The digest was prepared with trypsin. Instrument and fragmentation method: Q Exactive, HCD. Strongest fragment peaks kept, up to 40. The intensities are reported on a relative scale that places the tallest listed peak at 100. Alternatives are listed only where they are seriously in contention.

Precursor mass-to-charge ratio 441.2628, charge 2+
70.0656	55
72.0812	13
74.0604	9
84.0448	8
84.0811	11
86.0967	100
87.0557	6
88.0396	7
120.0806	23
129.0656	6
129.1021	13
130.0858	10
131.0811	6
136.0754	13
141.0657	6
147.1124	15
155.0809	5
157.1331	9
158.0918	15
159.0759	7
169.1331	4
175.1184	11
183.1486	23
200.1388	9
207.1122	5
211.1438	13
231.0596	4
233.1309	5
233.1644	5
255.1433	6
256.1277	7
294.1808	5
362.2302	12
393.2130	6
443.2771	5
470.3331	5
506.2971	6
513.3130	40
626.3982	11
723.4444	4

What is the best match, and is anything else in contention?
TGPLAGLPR, high

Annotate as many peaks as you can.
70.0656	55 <immonium P>
72.0812	13 <none>
74.0604	9 <a1>
84.0448	8 <none>
84.0811	11 <none>
86.0967	100 <immonium L/I>
87.0557	6 <none>
88.0396	7 <none>
120.0806	23 <none>
129.0656	6 <int(AG)>
129.1021	13 <none>
130.0858	10 <none>
131.0811	6 <a2>
136.0754	13 <none>
141.0657	6 <b2-H2O>
147.1124	15 <none>
155.0809	5 <int(GP)>
157.1331	9 <none>
158.0918	15 <y1-NH3>
159.0759	7 <b2>
169.1331	4 <none>
175.1184	11 <y1>
183.1486	23 <int(PL-CO)>
200.1388	9 <none>
207.1122	5 <none>
211.1438	13 <int(PL)>
231.0596	4 <none>
233.1309	5 <none>
233.1644	5 <none>
255.1433	6 <y2-NH3>
256.1277	7 <b3>
294.1808	5 <none>
362.2302	12 <y7++>
393.2130	6 <none>
443.2771	5 <none>
470.3331	5 <none>
506.2971	6 <none>
513.3130	40 <y5>
626.3982	11 <y6>
723.4444	4 <y7>

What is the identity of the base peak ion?
m/z 86.0967 is due to immonium L/I, that is, the immonium ion of leucine or isoleucine.

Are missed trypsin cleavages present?
No missed sites.